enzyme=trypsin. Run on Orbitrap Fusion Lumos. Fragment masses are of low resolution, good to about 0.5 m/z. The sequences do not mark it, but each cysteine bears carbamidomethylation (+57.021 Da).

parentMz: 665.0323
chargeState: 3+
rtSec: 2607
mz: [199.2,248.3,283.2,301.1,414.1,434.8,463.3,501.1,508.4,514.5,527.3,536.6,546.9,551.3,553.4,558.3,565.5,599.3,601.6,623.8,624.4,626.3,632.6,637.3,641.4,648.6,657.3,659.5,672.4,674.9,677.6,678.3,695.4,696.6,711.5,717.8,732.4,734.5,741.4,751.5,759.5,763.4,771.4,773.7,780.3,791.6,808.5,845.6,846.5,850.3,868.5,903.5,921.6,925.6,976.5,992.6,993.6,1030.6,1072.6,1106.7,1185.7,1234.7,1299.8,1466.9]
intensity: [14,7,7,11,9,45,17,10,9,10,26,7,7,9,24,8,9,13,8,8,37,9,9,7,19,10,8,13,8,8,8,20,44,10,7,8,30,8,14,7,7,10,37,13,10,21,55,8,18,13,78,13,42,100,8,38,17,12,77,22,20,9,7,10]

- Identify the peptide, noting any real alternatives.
  IINGEPALLFGPFAGFTTK
Confidence: 99%
Lower-ranked matches: none close

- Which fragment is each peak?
  248.3 is y2 | 553.4 is y5 | 771.4 is y7 | 868.5 is y8 | 434.8 is y8++ | 925.6 is y9 | 463.3 is y9++ | 1072.6 is y10 | 1185.7 is y11 | 1466.9 is y14 | 527.3 is b5 | 695.4 is b7 | 808.5 is b8 | 921.6 is b9 | 678.3 is b7-NH3 | 791.6 is b8-NH3 | 903.5 is b9-H2O | 199.2 is a2 | 624.4 is y6 or b6 | 659.5 is precursor-H2O+++ | 696.6 is b7 isotope

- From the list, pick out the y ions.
  y2, y5, y7, y8, y9, y10, y11 and y14.

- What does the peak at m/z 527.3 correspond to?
  The peak at m/z 527.3 is assigned to b5, which represents the first 5 residues (IINGE), charge 1+.

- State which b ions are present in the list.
  b5, b7, b8 and b9.